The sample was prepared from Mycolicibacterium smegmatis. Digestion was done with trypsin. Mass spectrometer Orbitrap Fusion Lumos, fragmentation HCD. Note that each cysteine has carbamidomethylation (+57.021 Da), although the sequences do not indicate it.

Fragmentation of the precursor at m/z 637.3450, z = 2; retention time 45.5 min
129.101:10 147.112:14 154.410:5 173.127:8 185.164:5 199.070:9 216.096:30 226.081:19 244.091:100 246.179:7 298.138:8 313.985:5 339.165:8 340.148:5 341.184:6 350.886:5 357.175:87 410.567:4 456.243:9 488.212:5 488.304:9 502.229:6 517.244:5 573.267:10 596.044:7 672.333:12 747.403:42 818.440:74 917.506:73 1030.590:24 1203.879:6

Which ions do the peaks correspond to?
147.112 [y1], 246.179 [y2], 488.304 [y4], 747.403 [y7], 818.440 [y8], 917.506 [y9], 1030.590 [y10], 244.091 [b2], 357.175 [b3], 456.243 [b4], 129.101 [y1-H2O], 226.081 [b2-H2O], 339.165 [b3-H2O], 340.148 [b3-NH3], 216.096 [a2]

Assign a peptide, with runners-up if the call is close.
NEIVAGMAEIVK [99%]

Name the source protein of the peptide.
3-dehydroquinate synthase (aroB, I7G891), residues 175 to 186.

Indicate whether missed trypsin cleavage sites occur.
Missed sites: 0.